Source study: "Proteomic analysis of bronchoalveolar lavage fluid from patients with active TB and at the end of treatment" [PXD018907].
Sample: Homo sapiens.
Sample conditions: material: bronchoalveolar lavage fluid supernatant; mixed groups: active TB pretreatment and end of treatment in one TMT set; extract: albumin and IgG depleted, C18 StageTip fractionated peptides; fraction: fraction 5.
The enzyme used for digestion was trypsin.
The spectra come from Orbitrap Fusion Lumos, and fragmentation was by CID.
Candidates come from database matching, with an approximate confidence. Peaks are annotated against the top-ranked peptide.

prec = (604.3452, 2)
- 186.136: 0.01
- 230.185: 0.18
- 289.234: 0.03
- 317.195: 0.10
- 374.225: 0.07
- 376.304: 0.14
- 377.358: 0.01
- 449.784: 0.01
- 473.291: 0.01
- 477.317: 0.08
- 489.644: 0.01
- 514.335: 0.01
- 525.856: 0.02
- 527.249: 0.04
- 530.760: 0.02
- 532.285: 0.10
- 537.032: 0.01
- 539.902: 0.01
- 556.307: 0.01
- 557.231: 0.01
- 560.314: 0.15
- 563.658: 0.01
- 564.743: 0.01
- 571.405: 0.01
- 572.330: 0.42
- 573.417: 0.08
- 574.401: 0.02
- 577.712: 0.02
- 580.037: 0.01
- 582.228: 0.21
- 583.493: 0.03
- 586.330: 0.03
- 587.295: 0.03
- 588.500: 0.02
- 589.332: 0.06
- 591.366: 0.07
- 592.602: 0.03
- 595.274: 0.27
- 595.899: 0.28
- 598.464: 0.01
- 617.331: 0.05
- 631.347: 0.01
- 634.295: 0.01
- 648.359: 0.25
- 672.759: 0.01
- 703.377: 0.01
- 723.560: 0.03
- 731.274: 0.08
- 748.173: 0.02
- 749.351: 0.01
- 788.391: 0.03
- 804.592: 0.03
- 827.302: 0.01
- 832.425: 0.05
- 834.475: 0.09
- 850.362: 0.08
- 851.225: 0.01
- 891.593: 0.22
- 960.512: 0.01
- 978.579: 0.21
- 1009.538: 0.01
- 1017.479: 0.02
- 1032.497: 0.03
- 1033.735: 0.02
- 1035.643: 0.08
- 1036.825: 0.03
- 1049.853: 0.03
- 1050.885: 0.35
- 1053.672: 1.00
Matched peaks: 477.32 (y2+) | 591.37 (y3+) | 834.48 (y5+) | 317.20 (b1+) | 374.23 (b2+) | 560.31 (b3+) | 617.33 (b4+) | 832.43 (b6+) | 631.35 (y4-NH3+) | 589.33 (a4+)
Proposed sequence: (+229.16)-SGWGNTK(+229.16) (highly likely, 90%)
Calculated mass: 1206.6763 Da
Explained intensity: 13%
Specificity: one end was not made by the enzyme
Order not fixed by the main ion series: none